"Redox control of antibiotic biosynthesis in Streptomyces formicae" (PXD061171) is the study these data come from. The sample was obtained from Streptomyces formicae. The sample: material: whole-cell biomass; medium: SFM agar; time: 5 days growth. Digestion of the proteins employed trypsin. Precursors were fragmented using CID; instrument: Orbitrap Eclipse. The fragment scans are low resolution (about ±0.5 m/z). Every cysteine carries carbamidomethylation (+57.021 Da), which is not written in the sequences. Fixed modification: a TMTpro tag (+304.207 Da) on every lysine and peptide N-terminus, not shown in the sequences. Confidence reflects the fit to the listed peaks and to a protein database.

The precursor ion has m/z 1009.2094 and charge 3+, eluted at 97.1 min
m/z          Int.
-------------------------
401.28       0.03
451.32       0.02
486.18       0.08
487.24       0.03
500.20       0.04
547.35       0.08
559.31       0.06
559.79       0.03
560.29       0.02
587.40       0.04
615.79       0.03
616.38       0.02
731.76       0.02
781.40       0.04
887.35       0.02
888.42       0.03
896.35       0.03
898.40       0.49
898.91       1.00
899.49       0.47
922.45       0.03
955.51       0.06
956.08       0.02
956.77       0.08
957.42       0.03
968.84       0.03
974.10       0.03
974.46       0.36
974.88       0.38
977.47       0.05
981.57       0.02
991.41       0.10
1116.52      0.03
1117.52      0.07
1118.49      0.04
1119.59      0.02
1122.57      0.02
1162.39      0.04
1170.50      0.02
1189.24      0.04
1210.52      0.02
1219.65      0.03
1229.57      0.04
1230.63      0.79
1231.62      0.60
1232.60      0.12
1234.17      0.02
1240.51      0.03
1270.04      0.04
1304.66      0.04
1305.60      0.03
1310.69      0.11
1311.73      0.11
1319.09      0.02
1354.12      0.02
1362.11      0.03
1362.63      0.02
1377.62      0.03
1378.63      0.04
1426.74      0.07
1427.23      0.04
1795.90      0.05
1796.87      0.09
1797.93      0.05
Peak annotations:
- y17++, 898.91
- b9+, 1230.63
- b9+ iso1, 1231.62
- y13+, 1310.69
- b2+, 547.35
- b8+, 1117.52
- y17+, 1795.90
- b8+ iso1, 1118.49
- y5+, 587.40
- y4+, 500.20
- y3+, 401.28
- a3+, 616.38
Peptide call: EIPGTEDALPPYQGPAEANALSVLIR (fairly high)
PTMs: only the fixed ones
Elemental formula: C129[13C]7H218N32[15N]2O43
Monoisotopic mass: 3024.6093 Da
Explained intensity: 44%
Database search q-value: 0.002
Protein: Uncharacterized protein (KY5_1505c, A0A291Q4U5)
Precursor neutral mass: 3024.606 Da
Cleavage: one end was not made by the enzyme